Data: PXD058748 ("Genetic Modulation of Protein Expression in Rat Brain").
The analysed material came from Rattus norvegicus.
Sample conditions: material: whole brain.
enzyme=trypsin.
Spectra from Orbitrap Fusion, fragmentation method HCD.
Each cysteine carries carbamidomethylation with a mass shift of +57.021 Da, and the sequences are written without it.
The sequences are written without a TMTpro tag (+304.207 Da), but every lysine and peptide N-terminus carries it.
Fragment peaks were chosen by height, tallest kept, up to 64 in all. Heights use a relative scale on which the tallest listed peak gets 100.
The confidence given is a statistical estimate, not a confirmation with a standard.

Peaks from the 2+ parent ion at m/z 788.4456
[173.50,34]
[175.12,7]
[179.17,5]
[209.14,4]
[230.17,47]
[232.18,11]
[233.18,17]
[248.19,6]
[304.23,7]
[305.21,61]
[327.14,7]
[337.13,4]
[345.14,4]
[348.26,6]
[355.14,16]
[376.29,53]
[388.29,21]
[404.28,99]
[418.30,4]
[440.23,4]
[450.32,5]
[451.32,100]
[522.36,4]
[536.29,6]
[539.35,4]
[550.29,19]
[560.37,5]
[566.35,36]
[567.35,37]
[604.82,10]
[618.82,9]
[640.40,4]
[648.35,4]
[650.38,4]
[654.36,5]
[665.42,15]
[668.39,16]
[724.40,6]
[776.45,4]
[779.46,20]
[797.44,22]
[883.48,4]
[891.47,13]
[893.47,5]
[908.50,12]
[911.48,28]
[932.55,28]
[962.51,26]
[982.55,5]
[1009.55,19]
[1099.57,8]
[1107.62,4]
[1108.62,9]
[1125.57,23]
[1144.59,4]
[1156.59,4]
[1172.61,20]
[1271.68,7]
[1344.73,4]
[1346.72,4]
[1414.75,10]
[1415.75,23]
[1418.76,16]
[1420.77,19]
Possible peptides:
1. VYTENVDK (confidence 99%)
Precursor error: -2.2 ppm
Backbone bonds with an ion: 7 of 7
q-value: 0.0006
Source protein: Extended synaptotagmin 2 (Esyt2, A0ABK0L8J3)
Protein positions: 178-185
Organism: Rattus norvegicus
Precursor neutral mass: 1574.877 Da
Residues the ladder does not order: none
Fragment assignments:
305.21: cleaved tag
345.14: int(TEN)
376.29: a1
404.28: b1
451.32: y1
539.35: a2
566.35: y2
567.35: b2
640.40: a3
650.38: b3-H2O
665.42: y3
668.39: b3
779.46: y4
797.44: b4
883.48: a5
891.47: y5-NH3
893.47: b5-H2O
908.50: y5
911.48: b5
1009.55: y6
1125.57: b7
1172.61: y7